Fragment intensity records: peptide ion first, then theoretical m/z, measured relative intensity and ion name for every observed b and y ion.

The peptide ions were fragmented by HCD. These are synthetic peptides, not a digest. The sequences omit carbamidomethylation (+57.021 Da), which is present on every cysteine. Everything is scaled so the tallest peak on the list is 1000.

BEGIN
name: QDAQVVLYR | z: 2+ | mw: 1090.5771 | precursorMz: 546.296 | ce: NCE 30
| Peak m/z | I(rel) | annotation |
| ----- | ----- | ----- |
| 175.119 | 370 | y1 |
| 244.093 | 150 | b2 |
| 315.130 | 370 | b3 |
| 338.182 | 220 | y2 |
| 451.266 | 630 | y3 |
| 550.335 | 1000 | y4 |
| 649.403 | 710 | y5 |
| 777.462 | 330 | y6 |
| 848.499 | 510 | y7 |
| 963.526 | 230 | y8 |
END

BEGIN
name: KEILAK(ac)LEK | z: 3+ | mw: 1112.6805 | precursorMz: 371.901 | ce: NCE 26
| Peak m/z | I(rel) | annotation |
| ----- | ----- | ----- |
| 147.113 | 250 | y1 |
| 258.145 | 690 | b2 |
| 276.155 | 170 | y2 |
| 280.176 | 40 | y4²⁺ |
| 315.695 | 30 | y5²⁺ |
| 371.229 | 1000 | b3 |
| 372.237 | 440 | y6²⁺ |
| 389.239 | 430 | y3 |
| 484.313 | 320 | b4 |
| 555.350 | 180 | b5 |
| 559.345 | 430 | y4 |
| 630.382 | 390 | y5 |
| 725.456 | 70 | b6 |
END

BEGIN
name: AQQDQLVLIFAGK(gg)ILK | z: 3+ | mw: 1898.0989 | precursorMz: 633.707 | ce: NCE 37
| Peak m/z | I(rel) | annotation |
| ----- | ----- | ----- |
| 147.113 | 110 | y1 |
| 187.144 | 10 | y3²⁺ |
| 200.103 | 250 | b2 |
| 260.197 | 80 | y2 |
| 328.162 | 60 | b3 |
| 373.281 | 110 | y3 |
| 443.188 | 80 | b4 |
| 445.777 | 40 | y7²⁺ |
| 571.247 | 220 | b5 |
| 615.419 | 110 | y4 |
| 672.440 | 580 | y5 |
| 684.331 | 420 | b6 |
| 743.477 | 720 | y6 |
| 783.400 | 300 | b7 |
| 890.546 | 1000 | y7 |
| 896.484 | 170 | b8 |
| 1003.630 | 380 | y8 |
| 1009.568 | 30 | b9 |
| 1116.714 | 330 | y9 |
| 1215.782 | 120 | y10 |
| 1328.866 | 20 | y11 |
END

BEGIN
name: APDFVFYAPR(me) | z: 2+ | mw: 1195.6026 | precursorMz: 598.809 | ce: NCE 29
| Peak m/z | I(rel) | annotation |
| ----- | ----- | ----- |
| 169.097 | 80 | b2 |
| 189.135 | 20 | y1 |
| 284.124 | 220 | b3 |
| 286.187 | 80 | y2 |
| 357.224 | 150 | y3 |
| 520.288 | 360 | y4 |
| 530.261 | 120 | b5 |
| 563.290 | 210 | y9²⁺ |
| 667.356 | 1000 | y5 |
| 677.329 | 30 | b6 |
| 766.425 | 440 | y6 |
| 840.393 | 20 | b7 |
| 911.430 | 10 | b8 |
| 913.493 | 230 | y7 |
| 1028.520 | 330 | y8 |
| 1125.573 | 20 | y9 |
END

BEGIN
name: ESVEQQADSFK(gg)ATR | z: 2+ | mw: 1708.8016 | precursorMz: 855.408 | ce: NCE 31
| Peak m/z | I(rel) | annotation |
| ----- | ----- | ----- |
| 175.119 | 120 | y1 |
| 217.082 | 100 | b2 |
| 276.167 | 120 | y2 |
| 316.150 | 120 | b3 |
| 347.204 | 270 | y3 |
| 445.193 | 130 | b4 |
| 573.251 | 80 | b5 |
| 589.342 | 180 | y4 |
| 633.315 | 30 | y10²⁺ |
| 697.837 | 80 | y11²⁺ |
| 701.310 | 40 | b6 |
| 736.410 | 130 | y5 |
| 747.371 | 40 | y12²⁺ |
| 772.347 | 20 | b7 |
| 823.442 | 410 | y6 |
| 938.469 | 630 | y7 |
| 1009.506 | 1000 | y8 |
| 1137.565 | 690 | y9 |
| 1265.623 | 340 | y10 |
| 1394.666 | 210 | y11 |
| 1493.734 | 30 | y12 |
END

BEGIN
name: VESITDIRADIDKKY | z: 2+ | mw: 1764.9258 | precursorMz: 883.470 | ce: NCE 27
| Peak m/z | I(rel) | annotation |
| ----- | ----- | ----- |
| 229.118 | 174 | b2 |
| 310.176 | 522 | y2 |
| 316.150 | 130 | b3 |
| 438.271 | 391 | y3 |
| 553.298 | 43 | y4 |
| 645.309 | 43 | b6 |
| 666.382 | 87 | y5 |
| 769.415 | 174 | y13²⁺ |
| 792.933 | 1000 | b14²⁺ |
| 1100.558 | 217 | b10 |
| 1121.631 | 130 | y9 |
| 1213.642 | 87 | b11 |
| 1328.669 | 348 | b12 |
| 1337.706 | 87 | y11 |
| 1456.764 | 217 | b13 |
END